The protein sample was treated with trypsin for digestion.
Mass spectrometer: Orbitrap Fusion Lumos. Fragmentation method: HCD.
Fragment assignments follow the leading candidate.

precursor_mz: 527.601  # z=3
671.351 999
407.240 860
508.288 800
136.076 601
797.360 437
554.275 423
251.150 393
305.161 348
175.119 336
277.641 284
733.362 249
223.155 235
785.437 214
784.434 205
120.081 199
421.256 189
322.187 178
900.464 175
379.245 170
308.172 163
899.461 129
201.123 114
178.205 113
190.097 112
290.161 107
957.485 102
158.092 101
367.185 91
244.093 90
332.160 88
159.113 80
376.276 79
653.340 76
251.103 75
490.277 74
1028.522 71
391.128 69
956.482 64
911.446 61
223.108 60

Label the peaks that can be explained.
ion	m/z
y1	175.119
y2	322.187
y3	421.256
y4	508.288
y5	671.351
y6	784.434
y7	899.461
y8	956.482
b2	251.150
b3	308.172
b4	407.240
b5	554.275
b5^2+	277.641
b8	797.360
y1-NH3	158.092
y2-NH3	305.161
y4-H2O	490.277
y5-H2O	653.340
b3-H2O	290.161
b8-CH4SO	733.362
a2	223.155
a4	379.245
int. YS-CO	223.108
int. AGD	244.093
int. YS	251.103
int. M(ox)AGD	391.128
imm(F)	120.081
imm(Y)	136.076

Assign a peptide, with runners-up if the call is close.
* HLGVM(ox)AGDIYSVFR | 99%